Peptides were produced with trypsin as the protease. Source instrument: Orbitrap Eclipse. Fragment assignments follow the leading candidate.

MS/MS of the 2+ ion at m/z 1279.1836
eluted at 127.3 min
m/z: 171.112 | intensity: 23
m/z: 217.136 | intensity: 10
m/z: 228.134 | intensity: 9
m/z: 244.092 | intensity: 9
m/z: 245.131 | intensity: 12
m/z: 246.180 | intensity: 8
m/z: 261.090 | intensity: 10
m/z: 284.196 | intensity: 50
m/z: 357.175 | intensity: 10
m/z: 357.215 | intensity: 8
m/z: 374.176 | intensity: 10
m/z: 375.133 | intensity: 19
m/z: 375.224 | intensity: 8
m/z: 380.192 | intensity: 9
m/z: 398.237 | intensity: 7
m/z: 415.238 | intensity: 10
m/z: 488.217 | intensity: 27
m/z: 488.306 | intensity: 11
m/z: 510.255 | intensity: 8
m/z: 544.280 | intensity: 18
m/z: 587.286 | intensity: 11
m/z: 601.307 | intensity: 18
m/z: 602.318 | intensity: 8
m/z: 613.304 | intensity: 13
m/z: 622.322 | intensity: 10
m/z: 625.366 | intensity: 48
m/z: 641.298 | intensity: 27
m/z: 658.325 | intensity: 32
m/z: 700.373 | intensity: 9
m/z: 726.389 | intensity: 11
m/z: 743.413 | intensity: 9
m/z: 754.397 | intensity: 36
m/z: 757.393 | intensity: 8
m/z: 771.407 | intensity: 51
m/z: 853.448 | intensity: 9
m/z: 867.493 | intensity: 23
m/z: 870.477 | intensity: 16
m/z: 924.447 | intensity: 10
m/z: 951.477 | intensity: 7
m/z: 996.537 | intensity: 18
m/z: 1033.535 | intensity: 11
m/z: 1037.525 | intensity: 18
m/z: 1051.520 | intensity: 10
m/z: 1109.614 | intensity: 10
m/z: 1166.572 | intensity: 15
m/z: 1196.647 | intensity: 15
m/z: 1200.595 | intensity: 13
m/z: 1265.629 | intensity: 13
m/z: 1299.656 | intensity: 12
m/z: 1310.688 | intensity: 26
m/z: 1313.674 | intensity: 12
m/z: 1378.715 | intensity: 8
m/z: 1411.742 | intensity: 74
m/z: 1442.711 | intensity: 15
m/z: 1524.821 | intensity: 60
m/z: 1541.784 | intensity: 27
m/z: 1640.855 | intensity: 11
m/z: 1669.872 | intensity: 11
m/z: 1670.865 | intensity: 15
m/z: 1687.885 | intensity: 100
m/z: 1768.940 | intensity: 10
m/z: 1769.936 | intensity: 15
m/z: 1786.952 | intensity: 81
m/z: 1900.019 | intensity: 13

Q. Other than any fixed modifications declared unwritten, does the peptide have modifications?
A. No modifications to list.

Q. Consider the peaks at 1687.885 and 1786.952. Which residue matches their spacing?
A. It works out to 99.067, which fits valine (V) (residue mass 99.068).

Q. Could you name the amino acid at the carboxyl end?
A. Lysine (K).

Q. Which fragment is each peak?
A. 246.180 y2 +VK | 375.224 y3 +E | 488.306 y4 +I | 625.366 y5 +H | 754.397 y6 +E | 867.493 y7 +L | 996.537 y8 +E | 1109.614 y9 +L | 1196.647 y10 +S | 1310.688 y11 +N | 1411.742 y12 +T | 1524.821 y13 +L | 1687.885 y14 +Y | 1786.952 y15 +V | 1900.019 y16 +I | 171.112 b2 +AV | 284.196 b3 +L | 415.238 b4 +M | 544.280 b5 +E | 658.325 b6 +N | 771.407 b7 +I | 870.477 b8 +V | 1033.535 b9 +Y | 357.215 y3-H2O | 1669.872 y14-H2O | 1670.865 y14-NH3 | 1768.940 y15-H2O | 1769.936 y15-NH3 | 641.298 b6-NH3 | 853.448 b8-NH3 | 743.413 a7 | 217.136 internal LM-CO | 228.134 internal NI | 244.092 internal EN | 245.131 internal LM | 261.090 internal ME | 357.175 internal ENI | 374.176 internal LME | 375.133 internal MEN | 380.192 internal LEH | 488.217 internal LMEN

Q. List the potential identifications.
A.
1. AVLMENIVYLTNSLELEHIEVK | confident, 99%

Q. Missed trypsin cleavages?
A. None present.